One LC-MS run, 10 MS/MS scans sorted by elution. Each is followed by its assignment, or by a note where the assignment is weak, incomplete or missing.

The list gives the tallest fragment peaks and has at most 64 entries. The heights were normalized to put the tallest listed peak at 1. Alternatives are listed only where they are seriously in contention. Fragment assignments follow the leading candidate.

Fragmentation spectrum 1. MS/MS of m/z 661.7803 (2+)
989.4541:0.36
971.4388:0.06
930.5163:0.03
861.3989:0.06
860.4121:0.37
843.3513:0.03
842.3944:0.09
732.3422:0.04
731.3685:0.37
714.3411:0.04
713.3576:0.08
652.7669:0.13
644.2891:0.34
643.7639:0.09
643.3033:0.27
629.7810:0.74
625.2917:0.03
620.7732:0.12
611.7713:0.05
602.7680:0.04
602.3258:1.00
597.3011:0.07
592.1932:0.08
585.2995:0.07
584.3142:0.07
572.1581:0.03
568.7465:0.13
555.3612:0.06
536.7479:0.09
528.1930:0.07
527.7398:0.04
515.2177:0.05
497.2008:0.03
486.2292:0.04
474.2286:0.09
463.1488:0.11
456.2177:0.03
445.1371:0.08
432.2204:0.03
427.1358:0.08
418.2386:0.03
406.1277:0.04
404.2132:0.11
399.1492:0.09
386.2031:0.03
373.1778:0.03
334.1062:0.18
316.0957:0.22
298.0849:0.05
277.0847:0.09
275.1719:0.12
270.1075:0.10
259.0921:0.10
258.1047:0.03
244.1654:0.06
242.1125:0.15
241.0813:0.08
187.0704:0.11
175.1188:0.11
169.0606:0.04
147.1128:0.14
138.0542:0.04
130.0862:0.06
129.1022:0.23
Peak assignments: 147.1128 = y1 +K, 418.2386 = y3 +RD, 602.3258 = y5 +PS, 731.3685 = y6 +E, 860.4121 = y7 +E, 989.4541 = y8 +E, 568.7465 = y9^2 +M[Oxidation], 187.0704 = b2 +[Formyl]-SA, 334.1062 = b3 +M[Oxidation], 463.1488 = b4 +E, 592.1932 = b5 +E, 129.1022 = y1-H2O, 130.0862 = y1-NH3, 584.3142 = y5-H2O, 585.2995 = y5-NH3, 713.3576 = y6-H2O, 714.3411 = y6-NH3, 842.3944 = y7-H2O, 971.4388 = y8-H2O, 486.2292 = y8-H2O^2, 536.7479 = y9-CH4SO^2, 169.0606 = b2-H2O, 270.1075 = b3-CH4SO, 316.0957 = b3-H2O, 399.1492 = b4-CH4SO, 445.1371 = b4-H2O, 528.1930 = b5-CH4SO, 629.7810 = precursor-CH4SO^2, 241.0813 = internal EE-H2O, 259.0921 = internal EE, 277.0847 = internal M[Oxidation]E, 406.1277 = internal M[Oxidation]EE, 456.2177 = internal PSRD
Top candidate: [Formyl]-SAM[Oxidation]EEEPSRDK [85%]

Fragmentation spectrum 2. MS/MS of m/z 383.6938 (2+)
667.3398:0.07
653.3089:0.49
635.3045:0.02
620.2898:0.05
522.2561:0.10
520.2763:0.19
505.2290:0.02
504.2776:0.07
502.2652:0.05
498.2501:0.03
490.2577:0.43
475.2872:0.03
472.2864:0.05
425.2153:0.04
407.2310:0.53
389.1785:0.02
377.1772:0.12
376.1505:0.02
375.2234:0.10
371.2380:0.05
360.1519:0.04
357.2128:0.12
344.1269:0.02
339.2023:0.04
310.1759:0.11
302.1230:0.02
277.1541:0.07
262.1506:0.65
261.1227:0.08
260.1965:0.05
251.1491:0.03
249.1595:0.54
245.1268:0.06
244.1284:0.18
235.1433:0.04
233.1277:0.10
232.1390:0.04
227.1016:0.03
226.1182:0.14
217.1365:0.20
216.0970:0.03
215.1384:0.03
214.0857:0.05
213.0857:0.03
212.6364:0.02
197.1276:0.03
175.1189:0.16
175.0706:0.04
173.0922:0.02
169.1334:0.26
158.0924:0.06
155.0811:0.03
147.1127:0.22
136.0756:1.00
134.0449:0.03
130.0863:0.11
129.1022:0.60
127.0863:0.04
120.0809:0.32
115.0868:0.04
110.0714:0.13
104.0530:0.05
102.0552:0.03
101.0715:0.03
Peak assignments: nothing assigned
Top candidate: no reliable match

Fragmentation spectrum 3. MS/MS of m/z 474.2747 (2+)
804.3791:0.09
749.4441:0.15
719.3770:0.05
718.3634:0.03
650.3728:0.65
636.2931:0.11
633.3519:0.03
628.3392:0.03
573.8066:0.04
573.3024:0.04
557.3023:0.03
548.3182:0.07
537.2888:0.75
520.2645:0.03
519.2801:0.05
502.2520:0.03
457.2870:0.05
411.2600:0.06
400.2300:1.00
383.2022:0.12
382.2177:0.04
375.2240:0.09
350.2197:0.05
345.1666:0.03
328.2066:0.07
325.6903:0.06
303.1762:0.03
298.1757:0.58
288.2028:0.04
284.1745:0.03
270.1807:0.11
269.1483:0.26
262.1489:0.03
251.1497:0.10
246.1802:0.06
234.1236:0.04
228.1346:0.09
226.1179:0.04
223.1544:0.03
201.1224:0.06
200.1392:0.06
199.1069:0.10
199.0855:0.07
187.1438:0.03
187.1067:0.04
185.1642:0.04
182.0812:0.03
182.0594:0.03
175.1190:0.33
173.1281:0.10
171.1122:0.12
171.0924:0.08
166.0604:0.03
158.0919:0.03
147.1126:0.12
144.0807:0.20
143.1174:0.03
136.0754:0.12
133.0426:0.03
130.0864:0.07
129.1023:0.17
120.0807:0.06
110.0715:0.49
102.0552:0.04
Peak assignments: 175.1190 = y1 +R, 303.1762 = y2 +Q, 400.2300 = y3 +P, 537.2888 = y4 +H, 269.1483 = y4^2, 650.3728 = y5 +L, 325.6903 = y5^2, 749.4441 = y6 +V, 375.2240 = y6^2, 199.1069 = b2 +[Formyl]-GI, 298.1757 = b3 +V, 411.2600 = b4 +L, 548.3182 = b5 +H, 158.0919 = y1-NH3, 382.2177 = y3-H2O, 383.2022 = y3-NH3, 519.2801 = y4-H2O, 520.2645 = y4-NH3, 633.3519 = y5-NH3, 171.1122 = a2, 270.1807 = a3, 223.1544 = internal LH-CO, 226.1179 = internal PQ, 251.1497 = internal LH, 350.2197 = internal VLH, 110.0715 = H immonium
Top candidate: [Formyl]-GIVLHPQR [90%]

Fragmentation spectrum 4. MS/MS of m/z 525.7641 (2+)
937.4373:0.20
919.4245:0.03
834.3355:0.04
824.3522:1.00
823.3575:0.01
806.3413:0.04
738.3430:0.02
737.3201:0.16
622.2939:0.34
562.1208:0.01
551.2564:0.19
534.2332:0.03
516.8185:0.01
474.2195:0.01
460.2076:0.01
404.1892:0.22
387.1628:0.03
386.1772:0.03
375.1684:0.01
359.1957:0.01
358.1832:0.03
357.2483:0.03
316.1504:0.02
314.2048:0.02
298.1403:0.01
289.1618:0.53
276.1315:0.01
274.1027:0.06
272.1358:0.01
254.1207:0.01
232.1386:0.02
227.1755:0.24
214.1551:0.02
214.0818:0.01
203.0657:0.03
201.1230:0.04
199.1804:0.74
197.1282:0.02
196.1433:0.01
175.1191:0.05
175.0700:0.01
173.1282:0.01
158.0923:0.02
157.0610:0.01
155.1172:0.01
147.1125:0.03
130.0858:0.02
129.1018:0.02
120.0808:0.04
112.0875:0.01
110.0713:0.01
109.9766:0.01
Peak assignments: 175.1191 = y1 +R, 232.1386 = y2 +G, 289.1618 = y3 +G, 404.1892 = y4 +N[Deamidated], 551.2564 = y5 +F, 276.1315 = y5^2, 622.2939 = y6 +A, 737.3201 = y7 +D, 824.3522 = y8 +S, 937.4373 = y9 +L, 227.1755 = b2 +IL, 314.2048 = b3 +S, 158.0923 = y1-NH3, 272.1358 = y3-NH3, 386.1772 = y4-H2O, 387.1628 = y4-NH3, 534.2332 = y5-NH3, 806.3413 = y8-H2O, 919.4245 = y9-H2O, 199.1804 = a2, 173.1282 = internal LS-CO, 175.0700 = internal SD-CO, 201.1230 = internal LS, 203.0657 = internal SD, 274.1027 = internal SDA, 298.1403 = internal LSD-H2O, 316.1504 = internal LSD, 112.0875 = R-NH3 immonium, 120.0808 = F immonium
Top candidate: ILSDAFN[Deamidated]GGR [99%]

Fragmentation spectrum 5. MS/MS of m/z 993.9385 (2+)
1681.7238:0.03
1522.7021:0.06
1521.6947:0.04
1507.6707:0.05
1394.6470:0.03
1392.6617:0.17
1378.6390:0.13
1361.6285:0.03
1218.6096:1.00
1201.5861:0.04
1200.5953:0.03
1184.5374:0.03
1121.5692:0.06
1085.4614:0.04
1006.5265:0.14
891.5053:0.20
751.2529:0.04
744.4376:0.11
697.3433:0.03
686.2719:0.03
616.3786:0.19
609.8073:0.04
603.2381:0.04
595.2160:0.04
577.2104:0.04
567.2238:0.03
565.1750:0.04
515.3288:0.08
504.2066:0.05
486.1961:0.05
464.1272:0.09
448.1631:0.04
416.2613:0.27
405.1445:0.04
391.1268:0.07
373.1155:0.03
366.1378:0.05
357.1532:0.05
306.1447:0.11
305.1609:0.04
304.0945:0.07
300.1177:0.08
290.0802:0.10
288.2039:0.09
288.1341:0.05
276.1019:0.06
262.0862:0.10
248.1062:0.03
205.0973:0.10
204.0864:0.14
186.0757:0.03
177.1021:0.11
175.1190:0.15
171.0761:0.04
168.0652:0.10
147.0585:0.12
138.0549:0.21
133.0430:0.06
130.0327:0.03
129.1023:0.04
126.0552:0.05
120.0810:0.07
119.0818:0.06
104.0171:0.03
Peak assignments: 175.1190 = y1 +R, 288.2039 = y2 +L, 416.2613 = y3 +Q, 515.3288 = y4 +V, 616.3786 = y5 +T, 744.4376 = y6 +Q, 891.5053 = y7 +F, 1006.5265 = y8 +D, 1121.5692 = y9 +D, 1218.6096 = y10 +P, 609.8073 = y10^2, 1378.6390 = y11 +C[Carbamidomethyl], 1507.6707 = y12 +E, 1681.7238 = y13 +C[Propionamide], 205.0973 = b2 +GF, 306.1447 = b3 +T, 1200.5953 = y10-H2O, 1201.5861 = y10-NH3, 1361.6285 = y11-NH3, 288.1341 = b3-H2O, 751.2529 = b6-H2O, 177.1021 = a2, 248.1062 = internal TC[Propionamide]-CO, 262.0862 = internal EC[Carbamidomethyl]-CO, 276.1019 = internal TC[Propionamide], 290.0802 = internal EC[Carbamidomethyl], 304.0945 = internal C[Propionamide]E, 373.1155 = internal C[Carbamidomethyl]PD, 405.1445 = internal TC[Propionamide]E, 464.1272 = internal C[Propionamide]EC[Carbamidomethyl], 565.1750 = internal TC[Propionamide]EC[Carbamidomethyl], 603.2381 = internal PDDFQ, 120.0810 = F immonium, 133.0430 = C(cam) immonium
Top candidate: GFTC[Propionamide]EC[Carbamidomethyl]PDDFQTVQLR [90%]

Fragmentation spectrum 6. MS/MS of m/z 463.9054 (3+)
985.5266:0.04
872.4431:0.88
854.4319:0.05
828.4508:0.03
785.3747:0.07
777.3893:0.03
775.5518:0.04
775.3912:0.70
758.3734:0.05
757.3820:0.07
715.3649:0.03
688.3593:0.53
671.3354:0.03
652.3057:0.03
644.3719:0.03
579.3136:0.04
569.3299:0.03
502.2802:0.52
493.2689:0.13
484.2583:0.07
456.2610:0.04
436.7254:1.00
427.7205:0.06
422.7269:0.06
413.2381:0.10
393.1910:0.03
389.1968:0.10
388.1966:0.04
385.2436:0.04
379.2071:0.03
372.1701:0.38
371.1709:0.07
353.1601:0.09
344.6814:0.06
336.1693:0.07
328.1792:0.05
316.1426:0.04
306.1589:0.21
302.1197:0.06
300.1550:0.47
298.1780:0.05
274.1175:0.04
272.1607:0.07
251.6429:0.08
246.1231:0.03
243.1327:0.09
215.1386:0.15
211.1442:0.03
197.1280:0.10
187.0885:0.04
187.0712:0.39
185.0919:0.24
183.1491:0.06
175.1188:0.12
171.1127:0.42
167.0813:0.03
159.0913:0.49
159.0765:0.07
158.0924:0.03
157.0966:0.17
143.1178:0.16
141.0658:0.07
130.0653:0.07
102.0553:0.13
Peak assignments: nothing assigned
Top candidate: no peptide assigned

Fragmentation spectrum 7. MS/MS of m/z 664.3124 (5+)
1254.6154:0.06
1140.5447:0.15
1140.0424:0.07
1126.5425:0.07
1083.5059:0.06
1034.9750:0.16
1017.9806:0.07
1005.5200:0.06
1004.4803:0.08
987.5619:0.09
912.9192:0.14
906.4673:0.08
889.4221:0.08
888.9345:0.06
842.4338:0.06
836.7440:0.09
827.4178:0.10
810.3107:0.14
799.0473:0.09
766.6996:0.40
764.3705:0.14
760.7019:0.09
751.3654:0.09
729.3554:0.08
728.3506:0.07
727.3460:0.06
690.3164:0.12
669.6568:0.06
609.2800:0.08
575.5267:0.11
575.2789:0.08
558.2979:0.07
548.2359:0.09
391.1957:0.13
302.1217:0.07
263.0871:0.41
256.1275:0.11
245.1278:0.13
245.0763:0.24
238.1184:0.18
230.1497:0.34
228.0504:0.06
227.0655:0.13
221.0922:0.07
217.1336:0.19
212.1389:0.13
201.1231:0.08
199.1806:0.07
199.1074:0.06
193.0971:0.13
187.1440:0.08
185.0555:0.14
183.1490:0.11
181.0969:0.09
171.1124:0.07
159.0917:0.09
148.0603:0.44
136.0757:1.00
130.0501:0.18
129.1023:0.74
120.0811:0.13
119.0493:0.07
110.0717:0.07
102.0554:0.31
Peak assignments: 148.0603 = y1 +E, 263.0871 = y2 +D, 810.3107 = y7, 230.1497 = b2 +TK, 728.3506 = b19^3, 766.6996 = b20^3 +N[Deamidated], 799.0473 = b21^3 +P, 1254.6154 = b22^2 +L, 836.7440 = b22^3, 130.0501 = y1-H2O, 245.0763 = y2-H2O, 212.1389 = b2-H2O, 1140.5447 = b20-H2O^2, 171.1124 = internal PT-CO, 181.0969 = internal PT-H2O, 193.0971 = internal GY-CO, 199.1074 = internal PT, 217.1336 = internal PF-CO, 221.0922 = internal GY, 238.1184 = internal PTG-H2O, 245.1278 = internal PF, 256.1275 = internal PTG, 548.2359 = internal PTGYE, 102.0554 = E immonium, 110.0717 = H immonium, 120.0811 = F immonium, 136.0757 = Y immonium, 159.0917 = W immonium
Top candidate: TKPFPWGDGNHTLFHNPHVN[Deamidated]PLPTGYEDE [30%]; alternatively TKPFPWGDGN[Deamidated]HTLFHNPHVNPLPTGYEDE [25%]; alternatively TKPFPWGDGNHTLFHN[Deamidated]PHVNPLPTGYEDE [25%]

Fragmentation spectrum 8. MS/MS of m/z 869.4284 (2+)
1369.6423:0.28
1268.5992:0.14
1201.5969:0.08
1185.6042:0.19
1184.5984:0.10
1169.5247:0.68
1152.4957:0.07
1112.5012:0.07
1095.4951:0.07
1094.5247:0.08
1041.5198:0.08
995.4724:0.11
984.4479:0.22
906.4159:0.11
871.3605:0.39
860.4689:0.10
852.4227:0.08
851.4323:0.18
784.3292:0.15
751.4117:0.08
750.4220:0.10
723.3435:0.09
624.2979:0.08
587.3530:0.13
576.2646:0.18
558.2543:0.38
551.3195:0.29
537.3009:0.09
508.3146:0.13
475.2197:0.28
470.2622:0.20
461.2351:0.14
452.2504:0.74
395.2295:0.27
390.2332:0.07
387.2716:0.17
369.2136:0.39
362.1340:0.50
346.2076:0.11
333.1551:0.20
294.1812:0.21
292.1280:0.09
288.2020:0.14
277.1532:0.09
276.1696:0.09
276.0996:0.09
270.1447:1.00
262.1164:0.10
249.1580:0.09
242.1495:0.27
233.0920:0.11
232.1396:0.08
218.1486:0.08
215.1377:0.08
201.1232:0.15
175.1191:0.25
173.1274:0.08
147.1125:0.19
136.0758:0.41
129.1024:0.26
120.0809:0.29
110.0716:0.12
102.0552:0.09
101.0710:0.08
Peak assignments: 147.1125 = y1 +K, 218.1486 = y2 +A, 346.2076 = y3 +Q, 461.2351 = y4 +D, 624.2979 = y5 +Y, 784.3292 = y6 +C[Carbamidomethyl], 871.3605 = y7 +S, 984.4479 = y8 +L, 1112.5012 = y9 +Q, 1169.5247 = y10 +G, 1268.5992 = y11 +V, 1369.6423 = y12 +T, 270.1447 = b3 +[Formyl]-GAL, 369.2136 = b4 +V, 470.2622 = b5 +T, 129.1024 = y1-H2O, 201.1232 = y2-NH3, 1152.4957 = y10-NH3, 576.2646 = y10-H2O^2, 452.2504 = b5-H2O, 551.3195 = b6-H2O, 242.1495 = a3, 101.0710 = Q immonium, 136.0758 = Y immonium
Top candidate: [Formyl]-GALVTVGQLSC[Carbamidomethyl]YDQAK [85%]

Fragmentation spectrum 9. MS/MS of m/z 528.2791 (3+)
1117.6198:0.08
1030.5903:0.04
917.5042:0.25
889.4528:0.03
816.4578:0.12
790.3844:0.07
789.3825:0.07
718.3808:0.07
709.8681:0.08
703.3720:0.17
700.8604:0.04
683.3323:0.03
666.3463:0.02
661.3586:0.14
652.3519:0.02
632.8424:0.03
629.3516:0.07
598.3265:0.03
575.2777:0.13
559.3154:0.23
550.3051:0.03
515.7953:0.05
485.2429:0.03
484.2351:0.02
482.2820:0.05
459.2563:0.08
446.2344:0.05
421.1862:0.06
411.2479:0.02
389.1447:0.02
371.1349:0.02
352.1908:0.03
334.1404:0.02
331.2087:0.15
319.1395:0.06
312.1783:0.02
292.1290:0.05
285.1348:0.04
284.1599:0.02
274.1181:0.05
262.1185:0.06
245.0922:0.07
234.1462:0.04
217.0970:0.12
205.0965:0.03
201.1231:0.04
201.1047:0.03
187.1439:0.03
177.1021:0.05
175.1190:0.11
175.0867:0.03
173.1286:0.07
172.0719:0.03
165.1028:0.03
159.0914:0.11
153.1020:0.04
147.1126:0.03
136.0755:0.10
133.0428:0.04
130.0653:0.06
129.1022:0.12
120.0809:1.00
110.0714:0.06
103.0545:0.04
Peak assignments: 175.1190 = y1 +R, 331.2087 = y3 +GV, 446.2344 = y4 +D, 575.2777 = y5 +E, 703.3720 = y6 +K, 352.1908 = y6^2, 816.4578 = y7 +L, 917.5042 = y8 +T, 459.2563 = y8^2, 1030.5903 = y9 +I, 515.7953 = y9^2, 1117.6198 = y10 +S, 559.3154 = y10^2, 632.8424 = y11^2 +F, 661.3586 = y12^2 +G, 718.3808 = y13^2 +N, 262.1185 = b2 +FN, 319.1395 = b3 +G, 550.3051 = y10-H2O^2, 652.3519 = y12-H2O^2, 709.8681 = y13-NH3^2, 245.0922 = b2-NH3, 172.0719 = internal NG, 173.1286 = internal SI-CO, 177.1021 = internal GF-CO, 201.1231 = internal SI, 205.0965 = internal GF, 274.1181 = internal GFS-H2O, 292.1290 = internal GFS, 120.0809 = F immonium
Top candidate: FNGFSITLKEDGVR [99%]

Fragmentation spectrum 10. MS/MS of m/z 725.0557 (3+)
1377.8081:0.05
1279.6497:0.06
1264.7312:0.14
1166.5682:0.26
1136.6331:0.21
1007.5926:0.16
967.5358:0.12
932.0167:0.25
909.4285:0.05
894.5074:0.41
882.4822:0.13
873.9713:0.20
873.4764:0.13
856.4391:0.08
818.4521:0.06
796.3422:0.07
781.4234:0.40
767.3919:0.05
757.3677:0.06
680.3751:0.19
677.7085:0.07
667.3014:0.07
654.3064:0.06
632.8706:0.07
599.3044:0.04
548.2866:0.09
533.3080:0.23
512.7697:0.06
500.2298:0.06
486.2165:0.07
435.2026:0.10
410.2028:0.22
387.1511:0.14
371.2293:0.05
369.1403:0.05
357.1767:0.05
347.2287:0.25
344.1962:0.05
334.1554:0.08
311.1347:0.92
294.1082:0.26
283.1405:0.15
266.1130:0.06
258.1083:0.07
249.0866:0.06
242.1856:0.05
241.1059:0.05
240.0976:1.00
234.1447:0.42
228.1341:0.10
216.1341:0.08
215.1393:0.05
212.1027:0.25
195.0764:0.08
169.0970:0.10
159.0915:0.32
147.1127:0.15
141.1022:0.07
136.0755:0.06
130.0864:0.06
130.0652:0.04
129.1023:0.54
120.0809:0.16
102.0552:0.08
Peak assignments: 147.1127 = y1 +K, 234.1447 = y2 +S, 347.2287 = y3 +L, 533.3080 = y4 +W, 680.3751 = y5 +F, 781.4234 = y6 +T, 894.5074 = y7 +I, 1007.5926 = y8 +I, 1136.6331 = y9 +E, 1264.7312 = y10 +K, 632.8706 = y10^2, 1377.8081 = y11 +I, 818.4521 = y13^2 +EE, 882.4822 = y14^2 +Q, 932.0167 = y15^2 +V, 967.5358 = y16^2 +A, 677.7085 = y17^3 +P, 240.0976 = b2 +[Formyl]-NP, 311.1347 = b3 +A, 410.2028 = b4 +V, 667.3014 = b6 +QE, 796.3422 = b7 +E, 909.4285 = b8 +I, 1166.5682 = b10 +KE, 1279.6497 = b11 +I, 129.1023 = y1-H2O, 130.0864 = y1-NH3, 216.1341 = y2-H2O, 873.4764 = y14-H2O^2, 873.9713 = y14-NH3^2, 294.1082 = b3-NH3, 212.1027 = a2, 283.1405 = a3, 141.1022 = internal PA-CO, 169.0970 = internal PA, 215.1393 = internal IT, 228.1341 = internal VQ, 242.1856 = internal IK, 258.1083 = internal QE, 334.1554 = internal FW, 357.1767 = internal VQE, 369.1403 = internal QEE-H2O, 371.2293 = internal EIK, 387.1511 = internal QEE, 435.2026 = internal TFW, 486.2165 = internal VQEE, 548.2866 = internal ITFW, 654.3064 = internal PAVQEE, 102.0552 = E immonium, 120.0809 = F immonium, 159.0915 = W immonium
Top candidate: [Formyl]-NPAVQEEIKEIITFWLSK [80%]

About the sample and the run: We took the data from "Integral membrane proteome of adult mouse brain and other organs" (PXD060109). The sample derives from Mus musculus. Experimental condition: genotype: wild type; material: kidney; extract: integral membrane fraction (carbonate-extracted); time: adult. Proteins were proteolysed with trypsin.